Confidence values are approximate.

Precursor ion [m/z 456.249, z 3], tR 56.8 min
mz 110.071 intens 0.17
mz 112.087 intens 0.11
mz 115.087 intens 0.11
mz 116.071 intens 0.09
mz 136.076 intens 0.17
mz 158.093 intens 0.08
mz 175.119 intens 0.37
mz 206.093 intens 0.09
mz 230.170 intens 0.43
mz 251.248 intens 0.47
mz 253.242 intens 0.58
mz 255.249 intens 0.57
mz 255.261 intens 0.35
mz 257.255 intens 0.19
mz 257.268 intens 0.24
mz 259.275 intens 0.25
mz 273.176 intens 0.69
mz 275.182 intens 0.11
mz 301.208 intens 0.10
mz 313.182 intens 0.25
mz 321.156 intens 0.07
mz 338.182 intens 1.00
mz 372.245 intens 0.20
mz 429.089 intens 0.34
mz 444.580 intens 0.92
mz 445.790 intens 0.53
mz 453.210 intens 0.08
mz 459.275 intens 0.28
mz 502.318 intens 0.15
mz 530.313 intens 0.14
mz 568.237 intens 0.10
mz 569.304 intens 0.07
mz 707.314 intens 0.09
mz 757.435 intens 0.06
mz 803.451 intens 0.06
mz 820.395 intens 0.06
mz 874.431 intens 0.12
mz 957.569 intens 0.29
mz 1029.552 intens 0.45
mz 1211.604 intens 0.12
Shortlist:
1. (+229.16)-AASALRDDYR: 0.99
Mods: a TMT 6/10/11-plex tag on the N-terminus
Elemental formula: C55[13C]4H96N17[15N]O19
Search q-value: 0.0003
Fragment assignments: 175.119 y1 +R, 338.182 y2 +Y, 453.210 y3 +D, 568.237 y4 +D, 301.208 b1 +(+229.16)-A, 372.245 b2 +A, 459.275 b3 +S, 530.313 b4 +A, 1029.552 b8, 158.093 y1-NH3, 321.156 y2-NH3, 707.314 y5-NH3, 820.395 y6-NH3, 502.318 a4, 112.087 imm R-NH3, 136.076 imm Y, 230.170 cleaved tag

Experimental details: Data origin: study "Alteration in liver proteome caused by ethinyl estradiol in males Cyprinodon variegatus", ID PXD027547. This sample is of Cyprinodon variegatus origin. Conditions of this sample: run type: fraction series; material: liver; sex: male; TMT mix: 5 ethinyl estradiol 100 ng/L pools and 5 solvent control (DMSO) pools; time: 7 days exposure. Digestion enzyme: trypsin. Tandem mass spectra were obtained on LTQ Orbitrap Elite.